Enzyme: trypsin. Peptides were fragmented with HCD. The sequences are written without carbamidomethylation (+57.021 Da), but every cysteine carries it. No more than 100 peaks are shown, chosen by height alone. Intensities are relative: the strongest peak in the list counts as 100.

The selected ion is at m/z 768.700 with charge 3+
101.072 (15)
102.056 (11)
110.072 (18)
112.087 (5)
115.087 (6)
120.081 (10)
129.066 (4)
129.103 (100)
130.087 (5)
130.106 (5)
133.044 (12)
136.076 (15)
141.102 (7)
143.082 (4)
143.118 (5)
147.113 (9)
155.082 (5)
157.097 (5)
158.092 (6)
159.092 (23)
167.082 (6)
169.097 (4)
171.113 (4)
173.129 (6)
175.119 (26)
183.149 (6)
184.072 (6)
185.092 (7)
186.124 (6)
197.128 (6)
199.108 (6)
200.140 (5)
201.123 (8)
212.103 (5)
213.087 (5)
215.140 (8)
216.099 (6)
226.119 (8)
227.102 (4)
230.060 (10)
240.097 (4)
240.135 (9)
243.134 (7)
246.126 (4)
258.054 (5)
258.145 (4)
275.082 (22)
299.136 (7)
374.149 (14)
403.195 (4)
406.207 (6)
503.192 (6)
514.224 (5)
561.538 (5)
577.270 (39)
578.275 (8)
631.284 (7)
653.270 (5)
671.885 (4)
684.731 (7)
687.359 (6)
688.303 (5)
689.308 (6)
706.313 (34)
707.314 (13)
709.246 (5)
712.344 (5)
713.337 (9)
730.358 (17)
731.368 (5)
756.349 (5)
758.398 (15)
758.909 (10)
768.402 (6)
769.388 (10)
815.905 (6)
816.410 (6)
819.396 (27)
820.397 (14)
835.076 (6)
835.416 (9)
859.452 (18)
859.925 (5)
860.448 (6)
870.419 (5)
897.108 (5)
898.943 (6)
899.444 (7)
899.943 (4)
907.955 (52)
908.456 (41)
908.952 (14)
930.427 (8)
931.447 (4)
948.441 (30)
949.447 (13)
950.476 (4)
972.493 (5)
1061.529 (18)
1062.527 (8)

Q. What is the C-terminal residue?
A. R = arginine.

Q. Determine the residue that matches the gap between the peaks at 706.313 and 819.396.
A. Peak-to-peak difference 113.083; matches leucine or isoleucine (L/I), residue mass 113.084.

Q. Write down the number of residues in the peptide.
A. Number of residues: 21.

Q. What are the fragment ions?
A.
175.119  y1 +R
406.207  y4 +SSG
577.270  y6 +GN
706.313  y7 +E
819.396  y8 +I
948.441  y9 +E
1061.529  y10 +L
275.082  b2 +CN
374.149  b3 +V
503.192  b4 +E
631.284  b5 +K
730.358  b6 +V
158.092  y1-NH3
688.303  y7-H2O
930.427  y9-H2O
258.054  b2-NH3
712.344  b6-H2O
713.337  b6-NH3
133.044  a1
299.136  int(PSN)
514.224  int(PSNSQ)
101.072  imm. Q
102.056  imm. E
112.087  imm. R-NH3
578.275  y6 iso1
707.314  y7 iso1
731.368  b6 iso1
820.397  y8 iso1
949.447  y9 iso1
1062.527  y10 iso1

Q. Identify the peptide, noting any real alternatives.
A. CNVEKVPSNSQLEIEGNSSGR (0.99)

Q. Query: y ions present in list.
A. y1, y4, y6, y7, y8, y9 and y10.

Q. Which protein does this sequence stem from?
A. SWI/SNF-related matrix-associated actin-dependent regulator of chromatin subfamily A member 2 (SMARCA2, P51531), residues 1401 to 1421.

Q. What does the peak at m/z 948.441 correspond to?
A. The annotation at m/z 948.441 is y9, which stands for the last 9 residues (EIEGNSSGR), charge 1+.

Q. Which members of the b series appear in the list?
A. b2, b3, b4, b5 and b6.